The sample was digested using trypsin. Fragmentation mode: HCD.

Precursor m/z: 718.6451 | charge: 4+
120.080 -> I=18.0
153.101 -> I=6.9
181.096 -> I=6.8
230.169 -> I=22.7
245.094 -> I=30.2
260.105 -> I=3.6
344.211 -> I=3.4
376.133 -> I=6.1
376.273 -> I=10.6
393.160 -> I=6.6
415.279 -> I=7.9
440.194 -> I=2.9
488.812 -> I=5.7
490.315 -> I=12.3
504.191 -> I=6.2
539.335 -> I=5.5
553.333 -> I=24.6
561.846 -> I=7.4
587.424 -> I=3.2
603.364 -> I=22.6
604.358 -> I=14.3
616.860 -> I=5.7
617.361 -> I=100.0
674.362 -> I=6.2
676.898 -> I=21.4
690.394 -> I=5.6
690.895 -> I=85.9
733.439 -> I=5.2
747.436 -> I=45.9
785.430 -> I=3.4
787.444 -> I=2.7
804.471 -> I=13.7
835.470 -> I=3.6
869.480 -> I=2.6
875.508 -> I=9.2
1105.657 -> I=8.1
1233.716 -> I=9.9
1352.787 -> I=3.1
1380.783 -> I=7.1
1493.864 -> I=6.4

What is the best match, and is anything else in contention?
[TMT6plex]-K[TMT6plex]IEFEQFLPM[Oxidation]MQAISNNK[TMT6plex] 90%; or [TMT6plex]-K[TMT6plex]IEFEQFLPMM[Oxidation]QAISNNK[TMT6plex] 10%
These differ only in where the modification sits.

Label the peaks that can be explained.
120.08 (Imm-F); 230.17 (tag ion); 245.09 (int PM[Oxidation]); 260.11 (int MQ); 376.13 (int PM[Oxidation]M); 376.27 (y1); 415.28 (b3(2+)); 488.81 (b4(2+)); 490.32 (y2); 504.19 (int PM[Oxidation]MQ); 553.33 (b5(2+)); 587.42 (b1); 604.36 (y3); 617.36 (b6(2+)); 674.36 (y4-NH3); 690.90 (b7(2+)); 747.44 (b8(2+)); 787.44 (y5-NH3); 804.47 (y5); 869.48 (b10(2+)); 875.51 (y6); 1105.66 (b5); 1233.72 (b6); 1352.79 (a7); 1380.78 (b7); 1493.86 (b8)

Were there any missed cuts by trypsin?
1 missed, following K1.

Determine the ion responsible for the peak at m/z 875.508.
The signal at m/z 875.508 is annotated y6: the last 6 residues (AISNNK), charge 1+.